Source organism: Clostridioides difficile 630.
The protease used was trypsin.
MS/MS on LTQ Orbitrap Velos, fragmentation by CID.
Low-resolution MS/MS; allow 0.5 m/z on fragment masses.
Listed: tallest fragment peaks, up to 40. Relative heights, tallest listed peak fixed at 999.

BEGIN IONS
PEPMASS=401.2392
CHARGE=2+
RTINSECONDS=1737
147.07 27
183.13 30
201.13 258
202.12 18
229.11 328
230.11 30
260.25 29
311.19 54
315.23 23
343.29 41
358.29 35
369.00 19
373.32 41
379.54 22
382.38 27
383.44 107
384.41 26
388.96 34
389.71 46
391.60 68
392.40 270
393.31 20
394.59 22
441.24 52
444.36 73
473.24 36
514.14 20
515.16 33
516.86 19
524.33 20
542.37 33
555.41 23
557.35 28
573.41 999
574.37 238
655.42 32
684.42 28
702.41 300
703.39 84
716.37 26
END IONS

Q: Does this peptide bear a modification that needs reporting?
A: No modification to report.

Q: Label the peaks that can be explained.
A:
147.07,y1
260.25,y2
373.32,y3
444.36,y4
573.41,y5
702.41,y6
229.11,b2
358.29,b3
542.37,b5
655.42,b6
555.41,y5-18
684.42,y6-18
524.33,b5-18
201.13,a2
392.40,prec-18^2
574.37,y5 iso1
703.39,y6 iso1

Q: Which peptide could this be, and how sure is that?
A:
#1 VEEALIK (confidence 0.99)

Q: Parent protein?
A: Alanine--tRNA ligase (CD630_21630, Q185V2), residues 265 to 271.

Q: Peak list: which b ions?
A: b2, b3, b5 and b6.

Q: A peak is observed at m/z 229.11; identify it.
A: At m/z 229.11 the ion is b2, which denotes the first 2 residues (VE), charge 1+.